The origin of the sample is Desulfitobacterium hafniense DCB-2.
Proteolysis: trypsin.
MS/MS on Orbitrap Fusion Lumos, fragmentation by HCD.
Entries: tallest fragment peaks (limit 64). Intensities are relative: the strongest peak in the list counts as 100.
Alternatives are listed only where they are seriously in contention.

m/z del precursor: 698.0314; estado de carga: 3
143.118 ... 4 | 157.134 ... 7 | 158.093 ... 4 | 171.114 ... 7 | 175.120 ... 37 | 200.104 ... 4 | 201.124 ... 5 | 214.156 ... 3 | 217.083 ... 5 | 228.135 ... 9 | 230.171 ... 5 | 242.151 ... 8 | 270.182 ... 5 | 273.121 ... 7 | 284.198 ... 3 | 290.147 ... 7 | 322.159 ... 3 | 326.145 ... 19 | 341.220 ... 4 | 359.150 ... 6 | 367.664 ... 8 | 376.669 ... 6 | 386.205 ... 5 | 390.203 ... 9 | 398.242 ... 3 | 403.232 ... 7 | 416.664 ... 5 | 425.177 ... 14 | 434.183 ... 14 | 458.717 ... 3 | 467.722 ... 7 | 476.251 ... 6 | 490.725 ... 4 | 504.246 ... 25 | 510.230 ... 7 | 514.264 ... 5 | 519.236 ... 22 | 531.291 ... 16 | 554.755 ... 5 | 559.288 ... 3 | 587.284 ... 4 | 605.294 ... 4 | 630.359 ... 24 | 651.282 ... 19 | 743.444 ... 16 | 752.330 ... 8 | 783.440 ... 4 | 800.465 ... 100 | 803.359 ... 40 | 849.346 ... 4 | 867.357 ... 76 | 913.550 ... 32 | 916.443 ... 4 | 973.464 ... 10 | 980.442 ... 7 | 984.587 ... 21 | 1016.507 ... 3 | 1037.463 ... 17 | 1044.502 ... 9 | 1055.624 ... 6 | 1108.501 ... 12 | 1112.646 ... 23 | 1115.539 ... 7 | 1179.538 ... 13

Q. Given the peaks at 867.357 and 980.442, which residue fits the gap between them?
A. A residue mass of 113.084, that of leucine or isoleucine (L/I), matches the observed gap of 113.085.

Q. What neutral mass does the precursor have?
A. (m/z − 1.00728) × 3 = 2091.072 Da.

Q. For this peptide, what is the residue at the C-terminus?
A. R, that is, arginine.

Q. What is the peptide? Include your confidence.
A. (+229.16)-C(+57.02)NM(+15.99)TDIGAAIGLVQLDR
Probability: 99%
Other candidates: n/a

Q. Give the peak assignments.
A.
- internal IG-CO, 143.118
- y1-NH3, 158.093
- internal IG, 171.114
- y1, 175.120
- internal GAA, 200.104
- internal QL-CO, 214.156
- internal TD, 217.083
- internal VQ, 228.135
- cleaved tag, 230.171
- internal QL, 242.151
- internal GLV, 270.182
- y2-NH3, 273.121
- internal IGL, 284.198
- y2, 290.147
- internal LVQ, 341.220
- y3-NH3, 386.205
- b1, 390.203
- internal GLVQ, 398.242
- y3, 403.232
- a2, 476.251
- b2, 504.246
- y4-NH3, 514.264
- y4, 531.291
- b3-CH4SO, 587.284
- y5, 630.359
- b3, 651.282
- y6, 743.444
- b4, 752.330
- y7-NH3, 783.440
- y7, 800.465
- b5-CH4SO, 803.359
- b5-H2O, 849.346
- b5, 867.357
- y8, 913.550
- b6-CH4SO, 916.443
- b7-CH4SO, 973.464
- b6, 980.442
- y9, 984.587
- b7, 1037.463
- b8-CH4SO, 1044.502
- y10, 1055.624
- b8, 1108.501
- y11, 1112.646
- b9-CH4SO, 1115.539
- b9, 1179.538

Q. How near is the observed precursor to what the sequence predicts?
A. With a calculated m/z of 698.0291, the error comes to +3.3 ppm.

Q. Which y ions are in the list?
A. y1, y2, y3, y4, y5, y6, y7, y8, y9, y10 and y11.

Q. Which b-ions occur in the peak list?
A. b1, b2, b3, b4, b5, b6, b7, b8 and b9.